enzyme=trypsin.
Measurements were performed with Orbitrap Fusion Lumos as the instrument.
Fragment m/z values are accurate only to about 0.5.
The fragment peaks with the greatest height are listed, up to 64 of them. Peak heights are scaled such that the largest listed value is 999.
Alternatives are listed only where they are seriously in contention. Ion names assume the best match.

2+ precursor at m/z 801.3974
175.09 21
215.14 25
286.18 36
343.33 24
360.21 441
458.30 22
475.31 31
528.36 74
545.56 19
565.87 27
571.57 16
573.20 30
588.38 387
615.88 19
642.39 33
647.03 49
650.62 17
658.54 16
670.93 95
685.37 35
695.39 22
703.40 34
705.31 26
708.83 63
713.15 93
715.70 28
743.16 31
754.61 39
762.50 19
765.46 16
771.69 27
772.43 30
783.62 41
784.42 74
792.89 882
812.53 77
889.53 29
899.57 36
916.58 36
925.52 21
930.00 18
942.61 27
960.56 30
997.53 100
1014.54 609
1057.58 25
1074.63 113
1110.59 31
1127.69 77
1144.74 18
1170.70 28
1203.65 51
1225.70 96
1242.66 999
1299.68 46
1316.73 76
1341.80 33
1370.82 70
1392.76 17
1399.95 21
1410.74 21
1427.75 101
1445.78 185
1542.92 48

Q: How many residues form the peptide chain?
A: Residues: 15.

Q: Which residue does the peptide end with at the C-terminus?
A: R (arginine).

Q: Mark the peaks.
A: 175.09: y1, 360.21: y4, 475.31: y5, 588.38: y6, 703.40: y7, 889.53: y9, 960.56: y10, 1074.63: y11, 1203.65: y12, 1316.73: y13, 1445.78: y14, 528.36: b4, 642.39: b5, 812.53: b7, 899.57: b8, 1014.54: b9, 1127.69: b10, 1242.66: b11, 1370.82: b13, 1427.75: b14, 215.14: y2-17, 458.30: y5-17, 772.43: y8-18, 942.61: y10-18, 1057.58: y11-17, 695.39: b6-18, 997.53: b9-17, 1110.59: b10-17, 1225.70: b11-17, 1410.74: b14-17, 784.42: a7, 792.89: precursor-18^2+

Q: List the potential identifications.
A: REIENAVSDIDGAGR
Probability correct: 0.99

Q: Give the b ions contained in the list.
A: b4, b5, b7, b8, b9, b10, b11, b13 and b14.

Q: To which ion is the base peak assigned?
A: The ion b11 gives the peak at m/z 1242.66; it corresponds to the first 11 residues (REIENAVSDID), charge 1+.

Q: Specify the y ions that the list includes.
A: y1, y4, y5, y6, y7, y9, y10, y11, y12, y13 and y14.